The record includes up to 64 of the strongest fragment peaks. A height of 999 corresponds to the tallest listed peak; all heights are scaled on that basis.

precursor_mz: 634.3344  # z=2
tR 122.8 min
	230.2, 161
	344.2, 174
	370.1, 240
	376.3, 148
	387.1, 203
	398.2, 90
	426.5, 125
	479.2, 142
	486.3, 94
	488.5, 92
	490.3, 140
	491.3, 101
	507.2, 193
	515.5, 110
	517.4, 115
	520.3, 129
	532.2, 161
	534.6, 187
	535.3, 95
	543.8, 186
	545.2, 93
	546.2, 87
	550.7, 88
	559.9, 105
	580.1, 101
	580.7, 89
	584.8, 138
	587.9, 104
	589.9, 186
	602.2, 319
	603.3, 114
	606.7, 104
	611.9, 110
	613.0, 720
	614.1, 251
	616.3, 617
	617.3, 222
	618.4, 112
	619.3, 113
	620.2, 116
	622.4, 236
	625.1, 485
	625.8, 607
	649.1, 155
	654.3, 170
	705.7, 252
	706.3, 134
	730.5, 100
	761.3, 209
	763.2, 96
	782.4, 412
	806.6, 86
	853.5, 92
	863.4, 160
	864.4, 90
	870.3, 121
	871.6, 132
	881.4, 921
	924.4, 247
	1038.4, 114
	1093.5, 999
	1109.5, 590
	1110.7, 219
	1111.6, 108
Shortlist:
1. [TMT6plex]-NYFQVPDR (confidence 99%)
Modified residues: a TMT 6/10/11-plex tag on the N-terminus; Bonds covered: 6 of 7; Neutral mass: 1266.654 Da; Termini: one end was not made by the enzyme; Residues the ladder does not order: P6-D7
Ions assigned: 344.2 [b1] | 370.1 [y3-NH3] | 387.1 [y3] | 479.2 [a2] | 486.3 [y4] | 490.3 [b2-NH3] | 507.2 [b2] | 625.1 [precursor-H2O^2] | 654.3 [b3] | 761.3 [y6] | 782.4 [b4] | 853.5 [a5] | 863.4 [b5-H2O] | 881.4 [b5] | 924.4 [y7] | 1093.5 [b7]

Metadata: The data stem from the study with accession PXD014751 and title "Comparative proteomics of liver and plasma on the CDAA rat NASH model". Organism of origin: Rattus norvegicus. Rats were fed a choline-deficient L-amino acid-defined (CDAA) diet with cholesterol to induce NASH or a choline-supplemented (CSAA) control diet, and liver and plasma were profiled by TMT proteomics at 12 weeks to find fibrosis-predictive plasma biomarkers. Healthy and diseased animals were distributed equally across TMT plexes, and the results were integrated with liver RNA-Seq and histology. Sample details: strain: Han Wistar (RjHan:WI); time: 12 weeks on diet; diet: CDAA and CSAA animals mixed in one TMT plex. Digestion: trypsin. Spectra were acquired by CID fragmentation; the instrument was Orbitrap Fusion Lumos. Fragment masses are of low resolution, good to about 0.5 m/z.